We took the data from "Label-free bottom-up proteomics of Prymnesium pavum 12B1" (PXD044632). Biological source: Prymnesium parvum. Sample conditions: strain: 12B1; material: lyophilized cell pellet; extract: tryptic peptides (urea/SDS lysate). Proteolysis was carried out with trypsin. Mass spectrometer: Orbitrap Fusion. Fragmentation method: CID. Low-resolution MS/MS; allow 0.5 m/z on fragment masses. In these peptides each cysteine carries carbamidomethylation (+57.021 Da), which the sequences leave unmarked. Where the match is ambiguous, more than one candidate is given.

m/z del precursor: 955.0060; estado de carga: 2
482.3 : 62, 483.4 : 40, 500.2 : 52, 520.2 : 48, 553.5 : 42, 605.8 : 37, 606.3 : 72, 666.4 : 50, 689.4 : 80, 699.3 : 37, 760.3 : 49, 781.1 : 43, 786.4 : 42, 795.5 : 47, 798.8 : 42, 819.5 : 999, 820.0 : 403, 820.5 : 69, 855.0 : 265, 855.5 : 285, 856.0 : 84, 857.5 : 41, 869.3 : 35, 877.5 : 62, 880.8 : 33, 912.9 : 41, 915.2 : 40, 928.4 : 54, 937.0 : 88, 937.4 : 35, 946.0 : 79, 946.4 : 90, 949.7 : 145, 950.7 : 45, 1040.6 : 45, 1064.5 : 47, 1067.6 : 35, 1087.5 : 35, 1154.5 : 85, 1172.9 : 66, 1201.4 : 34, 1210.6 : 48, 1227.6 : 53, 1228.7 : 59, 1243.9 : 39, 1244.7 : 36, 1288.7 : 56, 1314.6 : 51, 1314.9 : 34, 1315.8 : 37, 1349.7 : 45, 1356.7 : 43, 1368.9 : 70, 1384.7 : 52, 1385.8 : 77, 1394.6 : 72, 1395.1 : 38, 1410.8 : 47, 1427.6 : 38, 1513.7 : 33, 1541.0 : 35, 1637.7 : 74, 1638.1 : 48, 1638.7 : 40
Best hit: TVAPPESYDPSVLAPIPR (0.99)
Mods: none
Error: -1.0 ppm
Share of listed intensity explained: 38%
Bond coverage: 9 of 17
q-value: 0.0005
Source protein: NADPH-dependent 7-cyano-7-deazaguanine reductase N-terminal domain-containing protein (AB1Y20_001889, A0AB34J910)
Organism: Prymnesium parvum
Precursor neutral mass: 1907.997 Da
Residues whose order the peaks leave open: T1-V2, P4-E6, P10-V12, P15-R18
Explained peaks:
482.3 : 62 = y4, 483.4 : 40 = unknown, 500.2 : 52 = unknown, 520.2 : 48 = unknown, 553.5 : 42 = y5, 605.8 : 37 = unknown, 606.3 : 72 = unknown, 666.4 : 50 = y6, 689.4 : 80 = unknown, 699.3 : 37 = unknown, 760.3 : 49 = unknown, 781.1 : 43 = unknown, 786.4 : 42 = unknown, 795.5 : 47 = unknown, 798.8 : 42 = unknown, 819.5 : 999 = y15++, 820.0 : 403 = unknown, 820.5 : 69 = unknown, 855.0 : 265 = y16++, 855.5 : 285 = unknown, 856.0 : 84 = unknown, 857.5 : 41 = unknown, 869.3 : 35 = unknown, 877.5 : 62 = unknown, 880.8 : 33 = unknown, 912.9 : 41 = unknown, 915.2 : 40 = unknown, 928.4 : 54 = unknown, 937.0 : 88 = unknown, 937.4 : 35 = unknown, 946.0 : 79 = p-H2O++, 946.4 : 90 = unknown, 949.7 : 145 = y9, 950.7 : 45 = y9 M+1, 1040.6 : 45 = unknown, 1064.5 : 47 = y10, 1067.6 : 35 = unknown, 1087.5 : 35 = unknown, 1154.5 : 85 = unknown, 1172.9 : 66 = unknown, 1201.4 : 34 = unknown, 1210.6 : 48 = y11-NH3, 1227.6 : 53 = y11, 1228.7 : 59 = unknown, 1243.9 : 39 = unknown, 1244.7 : 36 = unknown, 1288.7 : 56 = unknown, 1314.6 : 51 = y12, 1314.9 : 34 = unknown, 1315.8 : 37 = unknown, 1349.7 : 45 = unknown, 1356.7 : 43 = b13, 1368.9 : 70 = unknown, 1384.7 : 52 = unknown, 1385.8 : 77 = unknown, 1394.6 : 72 = unknown, 1395.1 : 38 = unknown, 1410.8 : 47 = unknown, 1427.6 : 38 = b14, 1513.7 : 33 = unknown, 1541.0 : 35 = unknown, 1637.7 : 74 = unknown, 1638.1 : 48 = unknown, 1638.7 : 40 = unknown